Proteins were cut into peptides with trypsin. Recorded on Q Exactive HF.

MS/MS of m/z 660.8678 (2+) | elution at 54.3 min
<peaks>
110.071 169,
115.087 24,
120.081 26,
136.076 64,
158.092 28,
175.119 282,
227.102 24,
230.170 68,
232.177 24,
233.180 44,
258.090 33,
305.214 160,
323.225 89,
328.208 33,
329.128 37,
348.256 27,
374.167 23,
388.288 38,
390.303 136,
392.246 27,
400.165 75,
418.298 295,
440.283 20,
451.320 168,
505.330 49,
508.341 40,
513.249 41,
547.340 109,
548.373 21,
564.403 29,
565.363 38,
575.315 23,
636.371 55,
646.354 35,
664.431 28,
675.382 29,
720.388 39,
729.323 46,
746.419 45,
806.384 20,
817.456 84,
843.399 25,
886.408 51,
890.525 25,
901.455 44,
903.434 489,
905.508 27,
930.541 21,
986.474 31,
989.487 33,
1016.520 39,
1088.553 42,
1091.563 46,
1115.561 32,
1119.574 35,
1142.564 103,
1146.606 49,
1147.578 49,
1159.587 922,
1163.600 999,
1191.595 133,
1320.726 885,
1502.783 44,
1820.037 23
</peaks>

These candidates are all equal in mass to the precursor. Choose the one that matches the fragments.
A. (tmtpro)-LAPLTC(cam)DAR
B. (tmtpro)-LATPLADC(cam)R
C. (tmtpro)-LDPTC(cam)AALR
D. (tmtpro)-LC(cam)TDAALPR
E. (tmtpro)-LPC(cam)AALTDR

(tmtpro)-LPC(cam)AALTDR, choice E. b and y ions matched: 4 for A, 4 for B, 4 for C, 4 for D and 11 for E.

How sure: 99%
What each peak is:
- 158.09: y1-NH3
- 175.12: y1
- 305.21: cleaved tag
- 329.13: internal PC(cam)A
- 374.17: y3-NH3
- 390.30: a1
- 400.17: internal PC(cam)AA
- 418.30: b1
- 513.25: internal PC(cam)AAL
- 575.32: y5
- 646.35: y6
- 675.38: b3
- 746.42: b4
- 806.38: y7
- 817.46: b5
- 886.41: y8-NH3
- 903.43: y8
- 930.54: b6
- 1146.61: b8
- 1320.73: precursor